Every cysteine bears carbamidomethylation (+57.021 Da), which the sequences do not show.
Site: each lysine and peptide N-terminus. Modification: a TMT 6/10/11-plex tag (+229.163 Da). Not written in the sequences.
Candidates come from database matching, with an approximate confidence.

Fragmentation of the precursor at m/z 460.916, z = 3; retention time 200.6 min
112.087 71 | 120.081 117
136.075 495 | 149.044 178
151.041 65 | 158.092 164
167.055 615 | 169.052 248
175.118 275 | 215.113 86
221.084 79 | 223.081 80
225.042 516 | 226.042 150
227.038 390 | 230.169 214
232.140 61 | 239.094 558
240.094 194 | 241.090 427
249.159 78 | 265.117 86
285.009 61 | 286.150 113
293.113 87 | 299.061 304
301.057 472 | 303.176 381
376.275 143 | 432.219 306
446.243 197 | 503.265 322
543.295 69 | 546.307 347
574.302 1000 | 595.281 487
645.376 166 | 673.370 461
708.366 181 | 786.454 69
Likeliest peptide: ESGAVLYEAGR
Match confidence: confident
PTMs: only the fixed ones
Monoisotopic mass: 1379.7248 Da
Protein: Cilia- and flagella-associated protein 61 (CFAP61, A8IF44)
Location: 150-160
Species: Chlamydomonas reinhardtii
Order not fixed by the main ion series: E1-S2
Fragment matches:
112.087: R-NH3 immonium
136.075: Y immonium
158.092: y1-NH3
175.118: y1
215.113: y2-NH3
230.169: tag ion
232.140: y2
265.117: internal YE-CO
286.150: y3-NH3
293.113: internal YE
303.176: y3
432.219: y4
446.243: b2
503.265: b3
546.307: a4
574.302: b4
595.281: y5
645.376: a5
673.370: b5
708.366: y6
786.454: b6

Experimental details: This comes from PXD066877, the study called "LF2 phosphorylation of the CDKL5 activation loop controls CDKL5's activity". Sample species: Chlamydomonas reinhardtii. Sample conditions: method: TMT 6-plex, Q Exactive Plus. Protein digestion was performed with trypsin. Fragmentation | HCD.